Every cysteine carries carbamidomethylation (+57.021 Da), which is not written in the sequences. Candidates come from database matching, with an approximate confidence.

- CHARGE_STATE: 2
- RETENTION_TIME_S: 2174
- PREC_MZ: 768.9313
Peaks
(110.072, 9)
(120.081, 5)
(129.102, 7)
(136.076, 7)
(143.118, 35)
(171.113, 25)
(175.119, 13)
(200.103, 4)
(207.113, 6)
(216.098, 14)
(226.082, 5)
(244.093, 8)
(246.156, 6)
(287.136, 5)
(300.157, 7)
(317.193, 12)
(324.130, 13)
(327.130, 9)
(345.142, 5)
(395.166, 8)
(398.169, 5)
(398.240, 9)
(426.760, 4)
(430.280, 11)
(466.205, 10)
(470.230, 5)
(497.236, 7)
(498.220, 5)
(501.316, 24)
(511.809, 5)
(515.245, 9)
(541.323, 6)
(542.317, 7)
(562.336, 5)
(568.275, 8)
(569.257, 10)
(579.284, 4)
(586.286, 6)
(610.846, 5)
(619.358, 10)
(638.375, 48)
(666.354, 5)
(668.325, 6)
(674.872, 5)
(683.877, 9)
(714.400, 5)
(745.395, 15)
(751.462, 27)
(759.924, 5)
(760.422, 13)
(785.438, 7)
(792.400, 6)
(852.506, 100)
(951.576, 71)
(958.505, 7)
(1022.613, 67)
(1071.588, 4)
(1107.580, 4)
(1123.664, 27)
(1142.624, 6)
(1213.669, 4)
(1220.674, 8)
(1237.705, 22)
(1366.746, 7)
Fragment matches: y1 = 175.12 | y2 = 246.16 | y3 = 317.19 | y4 = 430.28 | y5 = 501.32 | y6 = 638.38 | y7 = 751.46 | y8 = 852.51 | y8(2+) = 426.76 | y9 = 951.58 | y10 = 1022.61 | y10(2+) = 511.81 | y11 = 1123.66 | y11(2+) = 562.34 | y12 = 1237.71 | y12(2+) = 619.36 | y13 = 1366.75 | y13(2+) = 683.88 | b2 = 171.11 | b3 = 300.16 | b5 = 515.25 | b6 = 586.29 | b11 = 1107.58 | b12 = 1220.67 | b12(2+) = 610.85 | y13-H2O(2+) = 674.87 | b5-H2O = 497.24 | b5-NH3 = 498.22 | b6-H2O = 568.28 | b6-NH3 = 569.26 | b7-NH3 = 668.33 | a2 = 143.12 | precursor-H2O(2+) = 759.92 | precursor-NH3(2+) = 760.42 | internal-NT = 216.10 | internal-EN-H2O = 226.08 | internal-EN = 244.09 | internal-NTA = 287.14 | internal-ENT-H2O = 327.13 | internal-ENT = 345.14 | Imm-H = 110.07
Top hit: GLENTAVTIHALAAR
P(correct): 99%
Mods: none
Chemical formula: C66H113N21O21
Precursor mass error: +3.9 ppm
Matched intensity: 82%
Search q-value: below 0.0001
Neutral mass: 1535.848 Da

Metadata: Source organism: Burkholderia sp. H5.7(2011). Experimental condition: strain: SRS-46; genome: SAMN08567954; material: cells; treatment: untreated (no uranium); dose: 0 µM uranium; time: 1 day; medium: 4 M medium with 0.04% yeast extract. Enzymatic digestion was performed using trypsin. Analysis was carried out on Q Exactive.